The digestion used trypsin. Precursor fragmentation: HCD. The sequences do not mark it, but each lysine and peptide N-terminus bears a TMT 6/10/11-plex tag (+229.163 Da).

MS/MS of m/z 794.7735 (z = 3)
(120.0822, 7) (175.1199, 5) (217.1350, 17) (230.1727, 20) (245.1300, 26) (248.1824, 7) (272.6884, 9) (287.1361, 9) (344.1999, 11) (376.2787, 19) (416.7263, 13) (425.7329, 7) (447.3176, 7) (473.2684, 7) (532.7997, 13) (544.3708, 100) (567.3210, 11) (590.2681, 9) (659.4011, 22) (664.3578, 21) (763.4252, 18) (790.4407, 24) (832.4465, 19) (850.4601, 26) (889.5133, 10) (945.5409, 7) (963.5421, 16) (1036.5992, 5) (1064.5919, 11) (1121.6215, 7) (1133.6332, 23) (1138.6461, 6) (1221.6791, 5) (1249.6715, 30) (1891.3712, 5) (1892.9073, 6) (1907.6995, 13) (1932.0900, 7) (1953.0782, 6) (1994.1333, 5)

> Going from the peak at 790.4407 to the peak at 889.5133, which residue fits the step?
Difference 99.0726, in line with valine (V) (residue mass 99.0684).

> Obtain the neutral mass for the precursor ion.
2381.299 Da, from (m/z − 1.00728) × 3.

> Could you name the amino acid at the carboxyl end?
K, that is, lysine.

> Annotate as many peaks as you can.
y1 +K = 376.28 | y2 +A = 447.32 | y3 +P = 544.37 | y3 2+ = 272.69 | y4 +D = 659.40 | y5 +M = 790.44 | y6 +V = 889.51 | y8 +PF = 1133.63 | y8 2+ = 567.32 | b4 = 664.36 | b5 +V = 763.43 | b6 +S = 850.46 | b7 +L = 963.54 | b8 +T = 1064.59 | b9 +G = 1121.62 | b10 +Q = 1249.67 | b6-H2O = 832.45 | b7-H2O = 945.54 | a8 = 1036.60 | a10 = 1221.68 | internal PF-CO = 217.14 | internal PF = 245.13 | internal TGQ = 287.14 | internal PFV = 344.20 | internal PFVMD = 590.27 | imm(F) = 120.08 | intact tag = 230.17

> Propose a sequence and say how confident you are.
FTGEVSLTGQPFVMDPAK
Chance of being right: 0.99